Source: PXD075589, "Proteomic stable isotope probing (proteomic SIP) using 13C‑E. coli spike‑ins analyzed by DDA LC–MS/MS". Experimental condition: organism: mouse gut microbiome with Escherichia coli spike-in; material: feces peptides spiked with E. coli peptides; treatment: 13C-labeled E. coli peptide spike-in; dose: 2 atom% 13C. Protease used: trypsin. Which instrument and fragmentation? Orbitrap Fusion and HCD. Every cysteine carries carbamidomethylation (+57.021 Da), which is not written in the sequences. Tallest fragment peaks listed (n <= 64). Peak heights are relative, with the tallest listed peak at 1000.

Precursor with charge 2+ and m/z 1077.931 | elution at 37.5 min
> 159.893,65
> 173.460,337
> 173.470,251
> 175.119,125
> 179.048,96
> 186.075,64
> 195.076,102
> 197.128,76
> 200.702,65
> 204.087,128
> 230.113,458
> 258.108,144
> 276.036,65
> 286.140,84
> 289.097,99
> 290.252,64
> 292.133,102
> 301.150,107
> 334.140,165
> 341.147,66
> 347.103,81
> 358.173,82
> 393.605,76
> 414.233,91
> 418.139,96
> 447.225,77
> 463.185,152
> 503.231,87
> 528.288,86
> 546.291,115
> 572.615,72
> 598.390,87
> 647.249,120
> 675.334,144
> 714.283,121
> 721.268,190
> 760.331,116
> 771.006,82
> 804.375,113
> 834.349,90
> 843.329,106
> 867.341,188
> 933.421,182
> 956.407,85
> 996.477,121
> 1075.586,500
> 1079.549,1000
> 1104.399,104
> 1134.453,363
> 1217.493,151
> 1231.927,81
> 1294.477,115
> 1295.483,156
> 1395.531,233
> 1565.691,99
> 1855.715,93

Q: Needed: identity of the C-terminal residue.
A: Cysteine (C)

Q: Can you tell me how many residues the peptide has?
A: It contains 18 residues.

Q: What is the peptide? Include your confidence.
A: TQAGCEITCPDNSHYELC (confidence 0.99)

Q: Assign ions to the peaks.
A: 179.048 [y1], 230.113 [b2], 289.097 [internal AGC], 292.133 [y2], 301.150 [b3], 341.147 [b4-17], 347.103 [internal GCE], 358.173 [b4], 418.139 [internal AGCE], 647.249 [b6], 714.283 [internal PDNSHY], 760.331 [b7], 1134.453 [y9], 1294.477 [y10], 1295.483 [y10 M+1], 1395.531 [y11]

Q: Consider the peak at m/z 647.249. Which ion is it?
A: m/z 647.249 is identified as b6, representing the first 6 residues (TQAGCE), charge 1+.